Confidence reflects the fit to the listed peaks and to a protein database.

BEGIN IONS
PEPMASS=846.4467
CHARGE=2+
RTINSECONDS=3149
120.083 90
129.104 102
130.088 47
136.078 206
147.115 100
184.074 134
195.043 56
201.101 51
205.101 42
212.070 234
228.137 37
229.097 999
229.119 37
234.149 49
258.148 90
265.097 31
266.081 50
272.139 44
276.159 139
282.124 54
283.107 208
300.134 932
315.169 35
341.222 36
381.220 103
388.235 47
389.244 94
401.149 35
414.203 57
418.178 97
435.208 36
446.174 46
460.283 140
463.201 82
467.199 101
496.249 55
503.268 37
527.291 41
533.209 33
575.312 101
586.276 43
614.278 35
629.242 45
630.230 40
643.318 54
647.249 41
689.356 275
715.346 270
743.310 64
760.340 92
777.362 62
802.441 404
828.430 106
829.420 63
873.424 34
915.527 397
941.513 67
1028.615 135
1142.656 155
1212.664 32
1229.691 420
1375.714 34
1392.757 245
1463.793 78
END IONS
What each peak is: 147.115 [y_1 +K], 276.159 [y_2 +E], 389.244 [y_3 +I], 460.283 [y_4 +A], 575.312 [y_5 +D], 689.356 [y_6 +N], 802.441 [y_7 +L], 915.527 [y_8 +L], 1028.615 [y_9 +L], 1142.656 [y_10 +N], 1229.691 [y_11 +S], 1392.757 [y_12 +Y], 1463.793 [y_13 +A], 229.097 [b_2 +NN], 300.134 [b_3 +A], 463.201 [b_4 +Y], 777.362 [b_7 +SNL], 129.104 [y_1-18], 130.088 [y_1-17], 258.148 [y_2-18], 1212.664 [y_11-17], 212.070 [b_2-17], 282.124 [b_3-18], 283.107 [b_3-17], 446.174 [b_4-17], 533.209 [b_5-17], 647.249 [b_6-17], 760.340 [b_7-17], 873.424 [b_8-17], 201.101 [a_2], 272.139 [a_3], 435.208 [a_4], 228.137 [int(NL)], 315.169 [int(SNL)], 341.222 [int(NLL)], 414.203 [int(LNDA)], 136.078 [imm Y]
Call: NNAYSNLLLNDAIEK
Estimated confidence: 99%
Precursor error: +15.5 ppm; Share of listed intensity explained: 77%; Backbone bonds with an ion: 13 of 14
Likely interfering peptide: GALKEEANAEGYESFIIPDDVGGR (3+, m/z 846.42): 388.235 [y_4], 503.268 [y_5], 715.346 [y_7], 828.430 [y_8], 941.513 [y_9]

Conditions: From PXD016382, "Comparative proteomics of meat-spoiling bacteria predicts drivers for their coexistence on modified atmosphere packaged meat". Experimental condition: material: bacterial cells; medium: meat simulation medium; time: exponential growth phase. Proteins were subjected to digestion with trypsin. The measurements used Q Exactive HF-X as the mass spectrometer and HCD for fragmentation.